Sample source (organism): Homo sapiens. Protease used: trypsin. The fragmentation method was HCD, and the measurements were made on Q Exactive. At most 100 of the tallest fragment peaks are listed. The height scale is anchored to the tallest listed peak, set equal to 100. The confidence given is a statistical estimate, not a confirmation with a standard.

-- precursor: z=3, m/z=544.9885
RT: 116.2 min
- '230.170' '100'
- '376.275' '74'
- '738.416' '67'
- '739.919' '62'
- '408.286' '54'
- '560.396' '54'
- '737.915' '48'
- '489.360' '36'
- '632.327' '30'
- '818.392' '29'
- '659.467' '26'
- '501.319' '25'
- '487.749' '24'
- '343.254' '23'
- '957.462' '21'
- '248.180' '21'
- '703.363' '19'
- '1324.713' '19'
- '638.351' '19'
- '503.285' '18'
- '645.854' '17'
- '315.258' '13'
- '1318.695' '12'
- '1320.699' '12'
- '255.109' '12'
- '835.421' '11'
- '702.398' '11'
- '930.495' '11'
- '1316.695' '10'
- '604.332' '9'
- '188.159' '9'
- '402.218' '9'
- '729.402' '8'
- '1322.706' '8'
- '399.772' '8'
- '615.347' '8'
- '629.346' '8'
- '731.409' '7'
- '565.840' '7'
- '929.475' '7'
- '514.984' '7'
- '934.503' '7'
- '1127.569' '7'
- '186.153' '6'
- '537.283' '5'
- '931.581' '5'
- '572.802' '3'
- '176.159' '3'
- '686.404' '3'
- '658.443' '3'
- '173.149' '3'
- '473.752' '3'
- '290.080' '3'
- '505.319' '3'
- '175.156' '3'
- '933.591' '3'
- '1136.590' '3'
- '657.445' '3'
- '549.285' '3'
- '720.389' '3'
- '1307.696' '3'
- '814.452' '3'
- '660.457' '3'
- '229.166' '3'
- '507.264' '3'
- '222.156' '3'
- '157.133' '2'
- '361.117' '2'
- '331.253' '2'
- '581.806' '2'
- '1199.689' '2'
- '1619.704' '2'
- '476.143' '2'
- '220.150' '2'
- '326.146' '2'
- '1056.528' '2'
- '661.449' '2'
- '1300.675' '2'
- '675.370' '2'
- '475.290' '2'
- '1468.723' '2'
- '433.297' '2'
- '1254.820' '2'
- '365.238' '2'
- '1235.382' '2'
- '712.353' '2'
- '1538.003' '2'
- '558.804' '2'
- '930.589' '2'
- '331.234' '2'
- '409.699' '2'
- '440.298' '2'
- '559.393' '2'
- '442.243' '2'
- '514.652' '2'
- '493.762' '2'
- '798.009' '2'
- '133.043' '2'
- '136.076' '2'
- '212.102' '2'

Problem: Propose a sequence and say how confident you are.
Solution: [TMT6plex]-IC[Carbamidomethyl]EADRVAIK[TMT6plex] (99%)

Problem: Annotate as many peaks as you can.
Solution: 230.170 (whole tag) | 376.275 (y1) | 408.286 (y5(2+)) | 560.396 (y3) | 489.360 (y2) | 632.327 (b3) | 818.392 (b5) | 659.467 (y4) | 501.319 (y7(2+)) | 487.749 (b6(2+)) | 343.254 (b1) | 957.462 (b6-17) | 703.363 (b4) | 503.285 (b2) | 645.854 (y9(2+)) | 315.258 (a1) | 604.332 (a3) | 399.772 (y5-17(2+)) | 629.346 (b9(2+)) | 565.840 (y8(2+)) | 1127.569 (b8-17) | 537.283 (b7(2+)) | 572.802 (b8(2+)) | 290.080 (internal C[Carbamidomethyl]E) | 361.117 (internal C[Carbamidomethyl]EA) | 476.143 (internal C[Carbamidomethyl]EAD) | 1056.528 (b7-17) | 675.370 (a4) | 475.290 (a2) | 930.589 (y6) | 440.298 (internal RVAI) | 442.243 (internal ADRV) | 133.043 (C(cam) immonium)

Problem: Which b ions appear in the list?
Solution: b1, b2, b3, b4, b5, b6, b7, b8 and b9.